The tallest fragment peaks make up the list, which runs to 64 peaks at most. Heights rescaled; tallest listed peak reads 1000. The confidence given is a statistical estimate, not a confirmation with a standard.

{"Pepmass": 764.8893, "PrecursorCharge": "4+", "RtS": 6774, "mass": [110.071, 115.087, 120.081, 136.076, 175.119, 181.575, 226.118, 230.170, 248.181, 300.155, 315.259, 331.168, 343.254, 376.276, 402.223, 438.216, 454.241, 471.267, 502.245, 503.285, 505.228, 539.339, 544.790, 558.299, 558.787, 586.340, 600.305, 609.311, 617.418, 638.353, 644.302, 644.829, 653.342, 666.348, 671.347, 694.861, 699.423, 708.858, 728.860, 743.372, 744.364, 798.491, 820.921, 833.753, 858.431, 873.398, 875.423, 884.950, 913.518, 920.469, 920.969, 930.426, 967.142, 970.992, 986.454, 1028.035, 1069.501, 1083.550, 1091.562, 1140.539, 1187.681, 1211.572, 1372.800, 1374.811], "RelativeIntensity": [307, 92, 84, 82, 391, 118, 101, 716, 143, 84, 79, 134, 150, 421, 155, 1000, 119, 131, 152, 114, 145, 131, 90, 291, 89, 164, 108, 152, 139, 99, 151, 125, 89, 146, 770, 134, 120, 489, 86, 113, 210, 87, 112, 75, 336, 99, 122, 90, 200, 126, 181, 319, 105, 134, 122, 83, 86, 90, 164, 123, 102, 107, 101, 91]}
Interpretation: [TMT6plex]-C[Carbamidomethyl]DRVDQLTAQLADLAARGEGESPQAR
Certainty: very high, 99%
Lower-ranked matches: none
Modified residues: a TMT 6/10/11-plex tag on the N-terminus and carbamidomethylation on C1
Monoisotopic mass: 3055.5308 Da
Mass error: -0.9 ppm
Intensity explained: 68%
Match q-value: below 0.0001
Neutral mass: 3055.528 Da
Order not fixed by the main ion series: C1-D2, V4-D5, L11-A12, L14-R17, G20-E21, P23-A25
Labelled peaks: y1 +R (175.119), y4 +PQA (471.267), y5 +S (558.299), y7 +GE (744.364), y8 +E (873.398), y9 +G (930.426), y13^2+ (671.347), y14^2+ +D (728.860), y16^2+ +LA (820.921), y17^2+ +Q (884.950), y18^2+ +A (920.469), y19^2+ +T (970.992), y21^2+ +QL (1091.562), b2 +[TMT6plex]-C[Carbamidomethyl]D (505.228), b3^2+ +R (331.168), b5 +VD (875.423), b5^2+ (438.216), b6^2+ +Q (502.245), b7^2+ +L (558.787), b8^2+ +T (609.311), b9^2+ +A (644.829), b10^2+ +Q (708.858), b13^2+ +LAD (858.431), b21^3+ (833.753), y4-17 (454.241), y10-17 (1069.501), y11-17 (1140.539), y12-17 (1211.572), b3-17 (644.302), b4-17 (743.372), b6-17 (986.454), b8-18^2+ (600.305), internal-PQ (226.118), internal-LAD (300.155), tag ion (230.170), y18^2+ isotope (920.969)

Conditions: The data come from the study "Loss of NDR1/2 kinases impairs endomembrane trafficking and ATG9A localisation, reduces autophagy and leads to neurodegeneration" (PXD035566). The sample comes from Mus musculus. Recorded for this sample: strain: C57BL/6J background; material: hippocampus; time: postnatal day 20; extract: total proteome (phospho-enrichment flow-through), high-pH reversed-phase fraction; tmt mix: 5 control and 5 Ndr1/2 double knockout hippocampi; fraction: high-pH fraction 4. Proteins were cut into peptides with trypsin. Note that the data were acquired on Orbitrap Eclipse with HCD fragmentation.